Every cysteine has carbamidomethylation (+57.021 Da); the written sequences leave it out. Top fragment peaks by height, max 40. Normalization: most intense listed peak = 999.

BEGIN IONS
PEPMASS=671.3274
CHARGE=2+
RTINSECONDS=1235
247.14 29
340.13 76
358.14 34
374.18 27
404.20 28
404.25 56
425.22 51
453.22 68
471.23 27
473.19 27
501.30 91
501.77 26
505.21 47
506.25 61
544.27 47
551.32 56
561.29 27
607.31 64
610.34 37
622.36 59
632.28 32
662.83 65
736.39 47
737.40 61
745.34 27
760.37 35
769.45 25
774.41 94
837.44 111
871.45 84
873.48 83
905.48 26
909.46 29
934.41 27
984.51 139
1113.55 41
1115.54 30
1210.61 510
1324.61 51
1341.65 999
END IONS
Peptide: MPEFTNAFSGLK, 99%
Molecular formula: C61H92N14O18S | Bonds covered: 8 of 11 | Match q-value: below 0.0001 | Order taken from the database: S9-K12
Assigned peaks: 404.25 y4, 551.32 y5, 622.36 y6, 736.39 y7, 837.44 y8, 984.51 y9, 1113.55 y10, 1210.61 y11, 358.14 b3, 505.21 b4, 340.13 b3-H2O, 1341.65 parent

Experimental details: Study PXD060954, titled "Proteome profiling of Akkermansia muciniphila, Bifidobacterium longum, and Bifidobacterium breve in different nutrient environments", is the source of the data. The sample was sourced from Akkermansia muciniphila ATCC BAA-835. Sample details: strain: ATCC BAA-835; treatment: monoculture; medium: BHI base medium; material: cell pellet; time: 24 h. The enzyme used for digestion was trypsin. The measurements were made on timsTOF Pro.